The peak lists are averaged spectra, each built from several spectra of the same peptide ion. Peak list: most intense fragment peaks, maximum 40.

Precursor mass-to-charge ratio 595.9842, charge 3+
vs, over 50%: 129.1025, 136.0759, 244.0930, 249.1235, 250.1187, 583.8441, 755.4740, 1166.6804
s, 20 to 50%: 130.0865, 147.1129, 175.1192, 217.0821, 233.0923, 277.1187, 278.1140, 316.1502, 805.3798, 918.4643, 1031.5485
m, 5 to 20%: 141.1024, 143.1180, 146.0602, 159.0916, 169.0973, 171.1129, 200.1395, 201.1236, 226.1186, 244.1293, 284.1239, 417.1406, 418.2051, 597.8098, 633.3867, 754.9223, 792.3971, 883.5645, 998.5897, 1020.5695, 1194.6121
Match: NYDQVPAN(+0.98)KPIVDAIK 0.90
Modifications: deamidation on N8 | Molecular formula: C80H128N20O26 | Monoisotopic mass: 1784.9309 Da | Share of listed intensity explained: 60% | Protein: Leu/Ile/Val-binding protein (livJ, P0AD96) | Taxon: Escherichia coli | Order taken from the database: N1-Y2, D3-V5, P6-A7, P10-I15
What each peak is: y1 at 147.11, y7 at 755.47, y8 at 883.56, y9 at 998.59, y11 at 1166.68, y11 2+ at 583.84, y14 2+ at 754.92, b2 at 278.11, y1-H2O at 129.10, y1-NH3 at 130.09, a2 at 250.12, internal PA-CO at 141.10, internal PA at 169.10, internal DQ at 244.09, internal N(+0.98)K at 244.13, internal PAN(+0.98) at 284.12, immonium Y at 136.08

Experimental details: Sample source (organism): Escherichia coli. These are HCD spectra.